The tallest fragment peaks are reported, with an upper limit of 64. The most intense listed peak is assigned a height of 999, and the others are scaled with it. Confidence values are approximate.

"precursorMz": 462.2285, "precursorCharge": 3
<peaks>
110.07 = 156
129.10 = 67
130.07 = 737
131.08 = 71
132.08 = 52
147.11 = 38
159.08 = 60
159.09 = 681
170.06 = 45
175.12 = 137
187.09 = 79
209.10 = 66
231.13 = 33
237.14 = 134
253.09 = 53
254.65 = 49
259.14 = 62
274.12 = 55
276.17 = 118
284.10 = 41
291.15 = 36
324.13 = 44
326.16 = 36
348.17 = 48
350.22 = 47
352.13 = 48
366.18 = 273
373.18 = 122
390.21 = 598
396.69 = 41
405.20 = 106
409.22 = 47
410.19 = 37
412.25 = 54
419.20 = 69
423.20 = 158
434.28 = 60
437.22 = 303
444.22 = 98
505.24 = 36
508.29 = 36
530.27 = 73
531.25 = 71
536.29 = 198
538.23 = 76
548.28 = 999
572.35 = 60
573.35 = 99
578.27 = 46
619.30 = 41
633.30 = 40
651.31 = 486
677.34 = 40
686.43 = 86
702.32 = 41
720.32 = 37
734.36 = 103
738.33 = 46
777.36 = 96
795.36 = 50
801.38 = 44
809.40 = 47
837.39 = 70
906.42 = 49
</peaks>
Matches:
1. LDHAVDWSANTR | 0.99
PTMs: none | Molecular formula: C59H89N19O20 | Calculated mass: 1383.6531 Da | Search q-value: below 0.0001 | Measured neutral mass: 1383.664 Da
Peak labels: 548.28 -> y5, 159.09 -> imm. W, 390.21 -> y3, 651.31 -> b6, 437.22 -> b4, 366.18 -> b3, 536.29 -> b5, 423.20 -> internal DHAV, 110.07 -> imm. H, 175.12 -> y1, 373.18 -> y3-NH3, 276.17 -> y2, 734.36 -> y6, 444.22 -> y4-NH3, 530.27 -> y5-H2O, 131.08 -> internal SA-CO, 531.25 -> y5-NH3, 837.39 -> b7, 419.20 -> b7++, 209.10 -> internal HA, 259.14 -> y2-NH3, 159.08 -> internal SA, 274.12 -> internal WS, 253.09 -> internal DH, 906.42 -> b8-H2O, 348.17 -> b3-H2O, 409.22 -> a4, 809.40 -> a7, 324.13 -> internal DHA, 633.30 -> b6-H2O, 410.19 -> b7-H2O++, 326.16 -> b6++, 231.13 -> y4++

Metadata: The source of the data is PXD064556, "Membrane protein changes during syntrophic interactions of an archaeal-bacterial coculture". The study covers Nitratidesulfovibrio vulgaris str. Hildenborough and Methanococcus maripaludis S2. Conditions of this sample: material: whole cells; medium: CCMA medium, anaerobic, 37 °C; time: stationary phase. The peptides come from proteins digested with trypsin. MS instrument: Orbitrap Exploris 480 | fragmentation: HCD.